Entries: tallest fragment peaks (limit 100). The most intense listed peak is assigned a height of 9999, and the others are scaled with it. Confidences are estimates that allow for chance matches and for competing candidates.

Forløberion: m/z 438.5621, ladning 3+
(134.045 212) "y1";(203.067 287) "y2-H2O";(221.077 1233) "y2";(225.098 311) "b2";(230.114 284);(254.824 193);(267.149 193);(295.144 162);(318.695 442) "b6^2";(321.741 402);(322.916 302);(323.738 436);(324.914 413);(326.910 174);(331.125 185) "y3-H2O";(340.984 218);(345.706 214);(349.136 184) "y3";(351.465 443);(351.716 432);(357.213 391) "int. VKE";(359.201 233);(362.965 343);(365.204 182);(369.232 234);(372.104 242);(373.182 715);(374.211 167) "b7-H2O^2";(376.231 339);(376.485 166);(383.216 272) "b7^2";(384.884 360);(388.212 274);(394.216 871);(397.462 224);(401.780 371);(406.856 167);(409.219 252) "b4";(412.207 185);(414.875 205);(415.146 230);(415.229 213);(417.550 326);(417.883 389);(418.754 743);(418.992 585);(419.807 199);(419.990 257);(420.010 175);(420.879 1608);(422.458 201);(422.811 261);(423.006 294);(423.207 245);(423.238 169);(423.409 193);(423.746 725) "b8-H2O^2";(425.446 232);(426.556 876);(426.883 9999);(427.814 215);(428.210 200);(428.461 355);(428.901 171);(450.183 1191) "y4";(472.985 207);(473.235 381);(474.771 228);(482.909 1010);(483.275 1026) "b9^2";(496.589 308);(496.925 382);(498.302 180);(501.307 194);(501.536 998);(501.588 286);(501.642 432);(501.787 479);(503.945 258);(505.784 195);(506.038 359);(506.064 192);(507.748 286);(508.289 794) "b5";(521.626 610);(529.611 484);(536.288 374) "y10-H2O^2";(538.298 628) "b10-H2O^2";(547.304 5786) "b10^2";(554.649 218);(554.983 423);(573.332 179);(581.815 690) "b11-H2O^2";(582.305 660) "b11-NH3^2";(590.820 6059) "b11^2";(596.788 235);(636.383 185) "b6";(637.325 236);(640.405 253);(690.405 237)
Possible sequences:
  SHAIVKEVTQSD (0.99)
Formula: C55H92N16O21 | Calculated mass: 1312.6623 Da | Intensity explained: 38% | Bonds covered: 9 of 11 | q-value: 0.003 | From protein: Neurofilament medium polypeptide (NEFM, P07197) | Protein positions: 905-916 | Organism: Homo sapiens | Neutral mass: 1312.664 Da | Stretches of unproven order: S1-H2, A3-I4

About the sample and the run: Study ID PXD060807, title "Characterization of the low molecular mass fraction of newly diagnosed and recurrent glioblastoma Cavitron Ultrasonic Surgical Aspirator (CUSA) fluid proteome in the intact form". The sample originates from Homo sapiens. Recorded for this sample: material: CUSA fluid from 5-ALA negative periphery; clinical group: recurrent glioblastoma; extract: <10 kDa filtrate, intact peptides (FASP); pooling: pooled across patients. These peptides were analyzed without prior protease digestion. The mass spectrometer was LTQ Orbitrap Elite.